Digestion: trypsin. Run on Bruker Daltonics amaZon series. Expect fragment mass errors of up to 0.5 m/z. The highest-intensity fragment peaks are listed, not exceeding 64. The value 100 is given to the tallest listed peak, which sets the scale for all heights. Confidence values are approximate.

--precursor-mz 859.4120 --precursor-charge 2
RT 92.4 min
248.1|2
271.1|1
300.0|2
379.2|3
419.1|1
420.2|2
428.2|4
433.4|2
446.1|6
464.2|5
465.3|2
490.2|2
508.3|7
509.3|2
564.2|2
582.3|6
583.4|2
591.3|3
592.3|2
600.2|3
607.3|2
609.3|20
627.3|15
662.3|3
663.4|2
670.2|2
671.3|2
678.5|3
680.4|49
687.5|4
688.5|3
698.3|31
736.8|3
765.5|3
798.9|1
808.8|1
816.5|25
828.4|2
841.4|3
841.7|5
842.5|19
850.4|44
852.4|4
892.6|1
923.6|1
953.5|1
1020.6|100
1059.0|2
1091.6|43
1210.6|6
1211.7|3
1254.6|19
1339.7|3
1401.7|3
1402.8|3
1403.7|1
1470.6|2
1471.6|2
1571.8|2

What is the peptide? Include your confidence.
1) TGSAFYAPASSAVEMTK (confidence 99%)

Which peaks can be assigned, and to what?
y3	379.2
b5-H2O	446.1
b5	464.2
b5 iso1	465.3
y4	508.3
y4 iso1	509.3
y5	607.3
b6-H2O	609.3
b6	627.3
y6	678.5
b7-H2O	680.4
b7	698.3
y14 2+	736.8
y7	765.5
precursor-H2O 2+	850.4
y8	852.4
b10	953.5
y10	1020.6
y11	1091.6
b13	1210.6
b13 iso1	1211.7
y12	1254.6
b14	1339.7
y13	1401.7
y13 iso1	1402.8
b15	1470.6
b15 iso1	1471.6
b16	1571.8

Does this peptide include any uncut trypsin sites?
None.

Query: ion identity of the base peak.
Identity of m/z 1020.6: y10 - the last 10 residues (PASSAVEMTK), charge 1+.

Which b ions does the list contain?
b5, b6, b7, b10, b13, b14, b15 and b16.